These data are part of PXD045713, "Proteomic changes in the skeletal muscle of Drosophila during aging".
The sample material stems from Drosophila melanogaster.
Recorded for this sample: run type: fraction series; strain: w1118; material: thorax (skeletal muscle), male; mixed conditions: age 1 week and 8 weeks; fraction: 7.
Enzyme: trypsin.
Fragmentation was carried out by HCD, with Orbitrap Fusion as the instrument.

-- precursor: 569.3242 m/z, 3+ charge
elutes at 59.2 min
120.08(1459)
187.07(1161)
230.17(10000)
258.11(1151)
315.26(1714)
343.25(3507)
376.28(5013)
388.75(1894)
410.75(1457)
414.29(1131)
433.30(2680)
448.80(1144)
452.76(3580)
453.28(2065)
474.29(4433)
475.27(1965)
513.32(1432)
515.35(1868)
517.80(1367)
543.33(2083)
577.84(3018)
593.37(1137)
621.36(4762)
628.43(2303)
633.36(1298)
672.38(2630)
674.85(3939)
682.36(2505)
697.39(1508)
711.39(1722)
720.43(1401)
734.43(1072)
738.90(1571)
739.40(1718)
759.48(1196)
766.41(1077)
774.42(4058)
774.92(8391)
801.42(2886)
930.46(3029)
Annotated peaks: 376.28 is y1; 388.75 is y4++; 453.28 is y5++; 517.80 is y6++; 682.36 is y9++; 343.25 is b1; 414.29 is b2; 543.33 is b3; 672.38 is b4; 801.42 is b5; 930.46 is b6; 515.35 is y2-NH3; 628.43 is y3-NH3; 759.48 is y4-NH3; 315.26 is a1; 230.17 is cleaved tag
Leading candidate: [+229.1629]-LAEEEEMLRK[+229.1629] - 99%
Molecular formula: C68[13C]8H130N16[15N]2O23S
Theoretical neutral mass: 1704.9486 Da
Explained intensity: 44%
Bonds covered: 7 of 9
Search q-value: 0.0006
Measured neutral mass: 1704.951 Da
Stretches of unproven order: M7-R9